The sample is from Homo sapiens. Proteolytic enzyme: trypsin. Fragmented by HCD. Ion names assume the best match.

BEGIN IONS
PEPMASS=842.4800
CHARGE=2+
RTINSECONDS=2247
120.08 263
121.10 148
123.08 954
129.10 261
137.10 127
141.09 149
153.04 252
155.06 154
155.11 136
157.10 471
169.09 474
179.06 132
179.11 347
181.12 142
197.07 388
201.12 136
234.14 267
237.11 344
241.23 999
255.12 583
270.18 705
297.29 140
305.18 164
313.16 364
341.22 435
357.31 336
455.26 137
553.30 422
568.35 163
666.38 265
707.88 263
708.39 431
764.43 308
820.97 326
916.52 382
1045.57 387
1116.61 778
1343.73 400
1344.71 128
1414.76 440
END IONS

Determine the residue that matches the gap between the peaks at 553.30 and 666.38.
gap=113.08; residue=leucine or isoleucine (L/I); residue mass=113.08

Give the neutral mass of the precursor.
1682.945 Da = 2 × (m/z − 1.00728).

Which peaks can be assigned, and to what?
y2 +SK (234.14), y3 +A (305.18), y5 +FT (553.30), y6 +L (666.38), y8 +HI (916.52), y9 +E (1045.57), y10 +A (1116.61), y12 +NL (1343.73), y13 +A (1414.76), y13^2 (707.88), y14^2 +I (764.43), b1 +[Carbamyl]-L (157.10), b2 +I (270.18), b3 +A (341.22), b4 +N (455.26), b5 +L (568.35), a1 (129.10), imm(F) (120.08), y13^2 M+1 (708.39)

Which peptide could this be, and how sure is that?
[Carbamyl]-LIANLAEHILFTASK (90%)

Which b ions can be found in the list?
b1, b2, b3, b4 and b5.

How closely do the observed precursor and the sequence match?
The calculated value is m/z 842.4751, and the resulting error is +5.9 ppm.